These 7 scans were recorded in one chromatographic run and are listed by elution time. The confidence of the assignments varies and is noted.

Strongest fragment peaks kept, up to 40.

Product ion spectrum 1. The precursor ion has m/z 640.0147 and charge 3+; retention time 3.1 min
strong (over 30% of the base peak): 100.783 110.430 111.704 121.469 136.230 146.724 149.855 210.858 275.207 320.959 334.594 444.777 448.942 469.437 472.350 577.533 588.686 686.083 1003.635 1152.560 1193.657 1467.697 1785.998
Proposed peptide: unassigned

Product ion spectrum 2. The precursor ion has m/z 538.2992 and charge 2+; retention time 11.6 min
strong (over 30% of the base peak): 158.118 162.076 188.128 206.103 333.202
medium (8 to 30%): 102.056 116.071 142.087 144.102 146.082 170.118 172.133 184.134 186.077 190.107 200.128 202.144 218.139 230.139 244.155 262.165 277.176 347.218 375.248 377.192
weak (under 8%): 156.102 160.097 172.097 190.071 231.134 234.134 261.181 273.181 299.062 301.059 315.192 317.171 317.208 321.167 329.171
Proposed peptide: unidentified

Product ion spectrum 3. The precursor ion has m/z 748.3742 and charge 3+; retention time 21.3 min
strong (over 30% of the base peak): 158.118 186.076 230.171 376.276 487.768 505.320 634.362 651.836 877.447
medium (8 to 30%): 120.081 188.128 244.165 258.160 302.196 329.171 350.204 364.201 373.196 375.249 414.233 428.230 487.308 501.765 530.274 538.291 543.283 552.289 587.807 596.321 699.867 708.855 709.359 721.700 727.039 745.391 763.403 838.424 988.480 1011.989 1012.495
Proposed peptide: [TMT6plex]-ERM[Oxidation]EQFTAQNEEEK[TMT6plex] 90%
Matched intensity: 42% | Order not shown by the fragments: E1-R2, M3-Q9
Annotated peaks: 120.081 (immonium F); 230.171 (whole tag); 258.160 (b2 2+); 373.196 (y4-H2O 2+); 376.276 (y1); 487.308 (y2-H2O); 505.320 (y2); 634.362 (y3); 727.039 (precursor-CH4SO 3+); 745.391 (y4-H2O); 763.403 (y4); 877.447 (y5); 988.480 (y6-NH3)

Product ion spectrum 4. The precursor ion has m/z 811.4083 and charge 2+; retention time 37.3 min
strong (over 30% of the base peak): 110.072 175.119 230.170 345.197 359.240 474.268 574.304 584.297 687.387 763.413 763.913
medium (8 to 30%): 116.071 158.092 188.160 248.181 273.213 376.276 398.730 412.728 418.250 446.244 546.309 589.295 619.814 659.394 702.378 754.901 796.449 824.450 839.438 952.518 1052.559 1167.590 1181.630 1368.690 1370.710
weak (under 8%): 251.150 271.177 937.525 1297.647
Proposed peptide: unidentified

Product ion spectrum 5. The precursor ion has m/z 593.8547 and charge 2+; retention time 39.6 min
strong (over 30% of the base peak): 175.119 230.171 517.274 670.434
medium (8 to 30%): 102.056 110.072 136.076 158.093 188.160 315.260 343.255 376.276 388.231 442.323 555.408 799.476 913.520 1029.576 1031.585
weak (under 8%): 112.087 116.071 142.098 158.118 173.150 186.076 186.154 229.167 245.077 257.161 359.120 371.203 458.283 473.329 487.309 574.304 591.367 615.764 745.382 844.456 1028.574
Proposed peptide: [TMT6plex]-LVLDENVR 99%
Matched intensity: 69% | Order not shown by the fragments: none
Annotated peaks: 102.056 (immonium E); 112.087 (immonium R-NH3); 158.093 (y1-NH3); 175.119 (y1); 230.171 (whole tag); 245.077 (int. DE); 257.161 (y2-NH3); 315.260 (a1); 343.255 (b1); 359.120 (int. DEN); 371.203 (y3-NH3); 388.231 (y3); 442.323 (b2); 517.274 (y4); 555.408 (b3); 670.434 (b4); 745.382 (y6); 799.476 (b5); 844.456 (y7); 913.520 (b6)

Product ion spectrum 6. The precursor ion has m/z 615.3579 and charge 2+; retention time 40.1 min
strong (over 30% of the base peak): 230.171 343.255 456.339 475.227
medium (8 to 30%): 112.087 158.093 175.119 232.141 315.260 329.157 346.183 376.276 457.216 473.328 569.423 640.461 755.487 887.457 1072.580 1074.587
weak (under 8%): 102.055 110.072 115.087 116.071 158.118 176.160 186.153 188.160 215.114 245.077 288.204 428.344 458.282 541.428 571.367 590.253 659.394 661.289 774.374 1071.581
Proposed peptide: [TMT6plex]-LLLADENGR 99%
Matched intensity: 82% | Order not shown by the fragments: none
Annotated peaks: 102.055 (immonium E); 112.087 (immonium R-NH3); 158.093 (y1-NH3); 175.119 (y1); 215.114 (y2-NH3); 230.171 (whole tag); 232.141 (y2); 245.077 (int. DE); 315.260 (a1); 329.157 (y3-NH3); 343.255 (b1); 346.183 (y3); 428.344 (a2); 456.339 (b2); 457.216 (y4-H2O); 475.227 (y4); 541.428 (a3); 569.423 (b3); 590.253 (y5); 640.461 (b4); 661.289 (y6); 755.487 (b5); 774.374 (y7); 887.457 (y8)

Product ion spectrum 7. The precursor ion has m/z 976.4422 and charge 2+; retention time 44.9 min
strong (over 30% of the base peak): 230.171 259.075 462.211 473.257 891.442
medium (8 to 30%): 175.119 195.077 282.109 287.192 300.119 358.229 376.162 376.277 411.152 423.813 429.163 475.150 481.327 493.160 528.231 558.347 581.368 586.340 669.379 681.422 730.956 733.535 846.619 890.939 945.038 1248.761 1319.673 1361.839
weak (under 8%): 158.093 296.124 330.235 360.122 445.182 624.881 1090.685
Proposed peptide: none found

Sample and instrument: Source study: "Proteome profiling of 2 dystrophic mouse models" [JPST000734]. The sample is from Mus musculus. Sample conditions: strain: C57BL/6 background; material: tibialis anterior muscle; health: mixed: healthy and Duchenne muscular dystrophy models; time: 80 weeks of age; multiplexed genotypes: wild type, mdx, mdx52 (3 mice each); fraction: IEF fraction 40. Digestion enzyme: trypsin. Data were collected with HCD fragmentation on Q Exactive.